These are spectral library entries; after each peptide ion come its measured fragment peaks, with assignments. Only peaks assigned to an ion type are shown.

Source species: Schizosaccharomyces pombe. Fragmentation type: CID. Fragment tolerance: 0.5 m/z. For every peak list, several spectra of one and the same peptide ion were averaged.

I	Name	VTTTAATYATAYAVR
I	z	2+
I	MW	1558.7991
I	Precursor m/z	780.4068
#1 345.20 ... 36 "y3"
#2 456.40 ... 11 "b5-H2O"
#3 508.30 ... 99 "y4"
#4 509.30 ... 13 "y4 13C"
#5 527.20 ... 11 "b6-H2O"
#6 579.30 ... 51 "y5"
#7 662.30 ... 12 "y6-H2O"
#8 680.40 ... 76 "y6"
#9 730.80 ... 14 "y14++"
#10 733.30 ... 17 "y7-H2O"
#11 751.50 ... 100 "y7"
#12 752.50 ... 21 "y7 13C"
#13 771.30 ... 84 "precursor-H2O++"
#14 791.40 ... 15 "b8-H2O"
#15 809.30 ... 12 "b8"
#16 862.30 ... 22 "b9-H2O"
#17 880.30 ... 15 "b9"
#18 896.50 ... 11 "y8-H2O"
#19 914.40 ... 53 "y8"
#20 963.30 ... 16 "b10-H2O"
#21 981.30 ... 11 "b10"
#22 1015.40 ... 51 "y9"
#23 1016.50 ... 24 "y9 13C"
#24 1034.50 ... 55 "b11-H2O"
#25 1052.50 ... 27 "b11"
#26 1068.60 ... 18 "y10-H2O"
#27 1086.50 ... 55 "y10"
#28 1157.70 ... 11 "y11"
#29 1197.60 ... 34 "b12-H2O"
#30 1215.50 ... 26 "b12"
#31 1268.50 ... 14 "b13-H2O"
#32 1286.50 ... 27 "b13"
#33 1367.50 ... 28 "b14-H2O"
#34 1385.60 ... 29 "b14"
Chance of being right: 99%

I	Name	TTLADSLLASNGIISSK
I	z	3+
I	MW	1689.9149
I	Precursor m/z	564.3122
#1 234.20 ... 15 "y2"
#2 321.20 ... 72 "y3"
#3 408.20 ... 18 "b8++"
#4 434.30 ... 48 "y4"
#5 438.70 ... 17 "y9++"
#6 443.90 ... 41 "b9++"
#7 478.30 ... 19 "b10-H2O++"
#8 487.40 ... 24 "b10++"
#9 547.30 ... 56 "y5"
#10 604.50 ... 42 "y6"
#11 629.30 ... 45 "b13++"
#12 674.40 ... 14 "a7"
#13 685.80 ... 100 "b14++"
#14 702.40 ... 36 "b7"
#15 718.50 ... 20 "y7"
#16 729.50 ... 41 "b15++"
#17 735.90 ... 40 "y15-H2O++"
#18 744.90 ... 41 "y15++"
#19 764.00 ... 19 "b16-H2O++"
#20 805.40 ... 42 "y8"
#21 815.30 ... 38 "b8"
#22 876.40 ... 32 "y9"
#23 973.50 ... 16 "b10"
Chance of being right: 99%